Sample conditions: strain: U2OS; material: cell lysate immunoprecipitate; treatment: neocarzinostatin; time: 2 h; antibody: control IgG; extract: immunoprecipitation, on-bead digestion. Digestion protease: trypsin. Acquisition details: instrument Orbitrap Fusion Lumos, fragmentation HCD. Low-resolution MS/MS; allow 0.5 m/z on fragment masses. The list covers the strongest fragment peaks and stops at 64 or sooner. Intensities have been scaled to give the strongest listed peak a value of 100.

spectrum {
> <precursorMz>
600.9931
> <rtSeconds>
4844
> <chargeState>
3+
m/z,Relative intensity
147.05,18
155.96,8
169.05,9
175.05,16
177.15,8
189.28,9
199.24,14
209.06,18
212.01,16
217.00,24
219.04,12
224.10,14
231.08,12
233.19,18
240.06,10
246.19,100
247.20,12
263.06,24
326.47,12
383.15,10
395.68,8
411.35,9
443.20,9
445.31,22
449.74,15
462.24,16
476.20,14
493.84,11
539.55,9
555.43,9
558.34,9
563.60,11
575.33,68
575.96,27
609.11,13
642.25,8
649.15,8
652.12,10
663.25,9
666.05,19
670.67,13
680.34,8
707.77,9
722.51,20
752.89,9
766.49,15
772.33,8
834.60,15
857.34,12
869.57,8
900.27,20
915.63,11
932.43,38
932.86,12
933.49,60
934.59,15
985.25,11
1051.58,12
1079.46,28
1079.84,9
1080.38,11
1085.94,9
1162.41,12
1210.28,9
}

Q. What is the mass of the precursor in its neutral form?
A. 1799.957 Da, obtained as 3 × (m/z − 1.00728).

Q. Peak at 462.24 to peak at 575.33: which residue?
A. It works out to 113.09, which fits leucine or isoleucine (L/I) (residue mass 113.08).

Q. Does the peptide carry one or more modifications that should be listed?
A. Nope.

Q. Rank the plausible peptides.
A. LRLLSSFDFFLTDAR (very high, 99%)

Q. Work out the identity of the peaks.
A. y1 = 175.05, y2 = 246.19, y4 = 462.24, y5 = 575.33, y6 = 722.51, y7 = 869.57, y13^2 = 766.49, y14^3 = 563.60, b3 = 383.15, b8 = 932.43, b9 = 1079.46, y4-NH3 = 445.31, b11^2 or b6 = 670.67